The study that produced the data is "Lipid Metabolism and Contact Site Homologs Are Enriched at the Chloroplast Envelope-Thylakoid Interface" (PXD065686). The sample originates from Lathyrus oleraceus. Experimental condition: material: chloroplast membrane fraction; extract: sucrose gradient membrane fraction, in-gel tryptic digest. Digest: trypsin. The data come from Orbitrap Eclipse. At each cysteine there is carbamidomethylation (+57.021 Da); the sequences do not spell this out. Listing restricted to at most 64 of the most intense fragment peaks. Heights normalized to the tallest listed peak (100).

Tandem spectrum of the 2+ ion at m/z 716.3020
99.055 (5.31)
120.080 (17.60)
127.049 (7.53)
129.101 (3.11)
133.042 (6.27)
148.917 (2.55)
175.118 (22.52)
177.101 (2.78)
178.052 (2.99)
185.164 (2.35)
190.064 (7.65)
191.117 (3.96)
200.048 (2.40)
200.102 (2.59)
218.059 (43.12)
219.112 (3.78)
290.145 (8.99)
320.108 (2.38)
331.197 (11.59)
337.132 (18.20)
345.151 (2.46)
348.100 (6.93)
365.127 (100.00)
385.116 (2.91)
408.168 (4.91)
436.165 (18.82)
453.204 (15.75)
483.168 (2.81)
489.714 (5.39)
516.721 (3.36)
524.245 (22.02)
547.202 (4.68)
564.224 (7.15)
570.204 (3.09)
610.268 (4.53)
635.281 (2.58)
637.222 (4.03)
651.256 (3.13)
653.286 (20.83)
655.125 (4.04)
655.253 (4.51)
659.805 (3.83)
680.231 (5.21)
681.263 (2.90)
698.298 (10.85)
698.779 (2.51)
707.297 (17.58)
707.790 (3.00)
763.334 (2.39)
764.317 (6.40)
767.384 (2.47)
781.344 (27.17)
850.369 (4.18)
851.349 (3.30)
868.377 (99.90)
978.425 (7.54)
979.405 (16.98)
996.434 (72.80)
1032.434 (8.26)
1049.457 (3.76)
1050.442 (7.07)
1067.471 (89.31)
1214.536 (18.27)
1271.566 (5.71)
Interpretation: CGFAQSQEAYDR
Posterior probability: 99%
Mods: only the fixed ones | Monoisotopic mass: 1430.5885 Da | Mass error: +0.7 ppm | Protein's organism: Pisum sativum | Order taken from the database: none
Fragment annotation: y1 = 175.118 | y2 = 290.145 | y3 = 453.204 | y4 = 524.245 | y5 = 653.286 | y6 = 781.344 | y7 = 868.377 | y8 = 996.434 | y9 = 1067.471 | y10 = 1214.536 | y11 = 1271.566 | b2 = 218.059 | b3 = 365.127 | b4 = 436.165 | b5 = 564.224 | b6 = 651.256 | y5-H2O = 635.281 | y6-H2O = 763.334 | y6-NH3 = 764.317 | y7-H2O = 850.369 | y7-NH3 = 851.349 | y8-H2O = 978.425 | y8-H2O 2+ = 489.714 | y9-H2O = 1049.457 | y9-NH3 = 1050.442 | b2-H2O = 200.048 | a1 = 133.042 | a2 = 190.064 | a3 = 337.132 | a4 = 408.168 | parent-H2O 2+ = 707.297 | parent-NH3 2+ = 707.790 | int FA-CO = 191.117 | int AQ = 200.102 | int FA = 219.112 | immonium F = 120.080